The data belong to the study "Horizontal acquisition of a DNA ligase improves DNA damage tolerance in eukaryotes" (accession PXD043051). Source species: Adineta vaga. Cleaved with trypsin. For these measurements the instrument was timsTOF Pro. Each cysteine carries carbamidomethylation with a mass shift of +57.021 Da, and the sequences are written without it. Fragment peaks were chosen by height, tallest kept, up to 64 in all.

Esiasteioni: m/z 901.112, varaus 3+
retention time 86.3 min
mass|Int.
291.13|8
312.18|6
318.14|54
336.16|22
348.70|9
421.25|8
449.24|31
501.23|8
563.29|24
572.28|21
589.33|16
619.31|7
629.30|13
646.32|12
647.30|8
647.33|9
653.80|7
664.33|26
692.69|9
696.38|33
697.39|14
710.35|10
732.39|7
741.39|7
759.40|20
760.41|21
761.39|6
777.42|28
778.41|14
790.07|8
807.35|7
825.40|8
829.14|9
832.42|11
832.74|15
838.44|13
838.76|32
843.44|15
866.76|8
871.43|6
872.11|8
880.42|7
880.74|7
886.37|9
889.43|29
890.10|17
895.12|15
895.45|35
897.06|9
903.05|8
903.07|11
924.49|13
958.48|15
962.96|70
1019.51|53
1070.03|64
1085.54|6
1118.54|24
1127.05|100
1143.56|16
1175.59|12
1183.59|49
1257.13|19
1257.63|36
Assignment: STFINTLFQTELYGQDFPSTVHR
Match confidence: very strong
Modifications: none
Molecular formula: C123H181N31O38
Calculated mass: 2700.3184 Da
Bond coverage: 15 of 22
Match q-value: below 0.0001
Neutral mass: 2700.314 Da
Order not fixed by the main ion series: S1-T2, T10-E11, G14-Q15, P18-V21, H22-R23
What each peak is: y19++ (1127.05), y16++ (962.96), y18++ (1070.03), b3-H2O (318.14), y17++ (1019.51), y20++ (1183.59), y21++ M+1 (1257.63), prec-NH3+++ (895.45), y6 (696.38), b4 (449.24), y15++ (889.43), b7 (777.42), b6 (664.33), y19-NH3++ (1118.54), b5 (563.29), b3 (336.16), y10++ (572.28), b7-H2O (759.40), y21++ (1257.13), y10 (1143.56), prec-H2O+++ (895.12), y7 (843.44), y8 (958.48), b8 (924.49), b6-H2O (646.32), y12++ (710.35), y6++ (348.70), a4 (421.25), y14++ (825.40), b6-NH3 (647.30), y11++ (653.80), y15-H2O++ (880.42), y2 (312.18)